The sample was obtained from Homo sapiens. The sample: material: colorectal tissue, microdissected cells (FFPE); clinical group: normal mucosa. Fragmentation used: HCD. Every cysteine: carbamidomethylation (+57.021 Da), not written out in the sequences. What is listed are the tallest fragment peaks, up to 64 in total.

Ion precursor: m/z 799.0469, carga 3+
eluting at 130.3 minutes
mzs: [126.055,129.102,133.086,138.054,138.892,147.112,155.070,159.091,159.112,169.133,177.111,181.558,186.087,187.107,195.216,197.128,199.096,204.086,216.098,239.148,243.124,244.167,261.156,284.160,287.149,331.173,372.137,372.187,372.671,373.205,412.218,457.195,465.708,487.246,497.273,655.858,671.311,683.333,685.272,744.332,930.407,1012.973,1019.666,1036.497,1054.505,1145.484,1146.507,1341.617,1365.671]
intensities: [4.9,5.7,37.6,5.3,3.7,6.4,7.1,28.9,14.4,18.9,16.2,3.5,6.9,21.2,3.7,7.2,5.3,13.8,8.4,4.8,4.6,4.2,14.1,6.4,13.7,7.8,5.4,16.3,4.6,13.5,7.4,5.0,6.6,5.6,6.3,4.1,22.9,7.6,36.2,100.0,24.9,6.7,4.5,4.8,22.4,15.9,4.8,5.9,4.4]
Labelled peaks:
y1	147.112
y3	373.205
y4	487.246
y6	744.332
y6++	372.671
y7	930.407
y7++	465.708
y9	1145.484
y11	1341.617
y11++	671.311
b2	187.107
b4	372.187
b11	1054.505
y1-H2O	129.102
y7-NH3++	457.195
b11-H2O	1036.497
a2	159.112
int PV-CO	169.133
int GQ	186.087
int PV	197.128
int SQ	216.098
int PVS	284.160
int PVSQ	412.218
int PLTGQ	497.273
imm(W)	159.091
Assignment: SVGQPLTGQGEPVSQWPCNPEK
Probability correct: 90%
Next best: none close
PTMs: only the fixed ones
Matched intensity: 63%
Source protein: Phosphoenolpyruvate carboxykinase [GTP], mitochondrial (PCK2, Q16822)
Position in protein: 213-234
Organism: Homo sapiens
Neutral mass: 2394.119 Da